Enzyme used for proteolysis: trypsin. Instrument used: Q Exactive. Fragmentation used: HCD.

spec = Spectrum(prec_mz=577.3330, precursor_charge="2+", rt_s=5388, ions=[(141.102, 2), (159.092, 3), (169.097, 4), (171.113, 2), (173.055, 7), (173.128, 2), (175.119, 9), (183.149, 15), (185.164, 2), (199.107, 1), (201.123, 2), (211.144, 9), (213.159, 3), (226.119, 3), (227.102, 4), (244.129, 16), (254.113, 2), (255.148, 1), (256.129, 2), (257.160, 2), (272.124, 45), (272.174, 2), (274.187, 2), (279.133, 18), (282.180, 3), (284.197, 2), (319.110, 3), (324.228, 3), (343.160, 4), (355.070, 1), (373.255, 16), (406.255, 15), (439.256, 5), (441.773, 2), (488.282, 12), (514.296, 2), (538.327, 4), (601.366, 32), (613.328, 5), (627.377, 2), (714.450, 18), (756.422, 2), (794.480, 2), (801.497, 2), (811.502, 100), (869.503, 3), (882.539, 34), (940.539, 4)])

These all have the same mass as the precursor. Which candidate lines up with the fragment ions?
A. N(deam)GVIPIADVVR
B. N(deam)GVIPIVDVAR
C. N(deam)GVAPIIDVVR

C; N(deam)GVAPIIDVVR. Counting the matched b and y ions gives 8 for A, 5 for B and 13 for C.

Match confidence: secure, 98%
Assignments: {"141.10": "AP-CO internal", "169.10": "AP internal", "171.11": "VA internal", "173.06": "b(2)", "175.12": "y(1)", "183.15": "PI-CO internal", "211.14": "PI internal", "244.13": "a(3)", "254.11": "b(3)-H2O", "257.16": "y(2)-NH3", "272.12": "b(3)", "274.19": "y(2)", "282.18": "API internal", "324.23": "PII internal", "343.16": "b(4)", "373.26": "y(3)", "406.26": "y(7)^2", "439.26": "PIID internal", "441.77": "y(8)^2", "488.28": "y(4)", "538.33": "PIIDV internal", "601.37": "y(5)", "714.45": "y(6)", "794.48": "y(7)-NH3", "811.50": "y(7)", "882.54": "y(8)"}